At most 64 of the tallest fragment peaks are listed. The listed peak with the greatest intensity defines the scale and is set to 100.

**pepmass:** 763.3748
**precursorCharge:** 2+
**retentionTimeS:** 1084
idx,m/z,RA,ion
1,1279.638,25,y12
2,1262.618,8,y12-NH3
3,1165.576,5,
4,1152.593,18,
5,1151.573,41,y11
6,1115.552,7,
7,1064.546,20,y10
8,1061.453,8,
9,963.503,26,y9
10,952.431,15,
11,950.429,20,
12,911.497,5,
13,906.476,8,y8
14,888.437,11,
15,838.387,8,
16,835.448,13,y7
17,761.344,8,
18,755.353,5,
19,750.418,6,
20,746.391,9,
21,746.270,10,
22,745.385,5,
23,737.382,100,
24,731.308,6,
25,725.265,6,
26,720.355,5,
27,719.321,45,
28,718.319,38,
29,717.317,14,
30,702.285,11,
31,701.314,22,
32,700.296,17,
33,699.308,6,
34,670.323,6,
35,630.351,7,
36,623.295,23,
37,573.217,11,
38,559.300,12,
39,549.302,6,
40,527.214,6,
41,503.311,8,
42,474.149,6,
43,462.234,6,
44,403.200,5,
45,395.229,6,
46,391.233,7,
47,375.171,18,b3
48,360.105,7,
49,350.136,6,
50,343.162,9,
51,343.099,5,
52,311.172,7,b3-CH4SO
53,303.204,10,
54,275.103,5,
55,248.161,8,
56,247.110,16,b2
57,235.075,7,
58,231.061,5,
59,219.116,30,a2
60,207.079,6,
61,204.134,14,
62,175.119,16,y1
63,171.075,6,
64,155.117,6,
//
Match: M(ox)VQSTGAANAQYLR
Confidence: near certain, 99%
Mods: oxidation on M1 | Calculated monoisotopic mass: 1524.7355 Da | Explained intensity: 27%

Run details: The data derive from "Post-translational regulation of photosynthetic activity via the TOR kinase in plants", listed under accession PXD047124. Sample species: Nicotiana benthamiana. Conditions of this sample: material: leaf; treatment: biotin labelling; time: 30 min; extract: streptavidin enrichment of biotinylated proteins. The peptides result from digestion with trypsin. Recorded with HCD fragmentation (instrument: Q Exactive).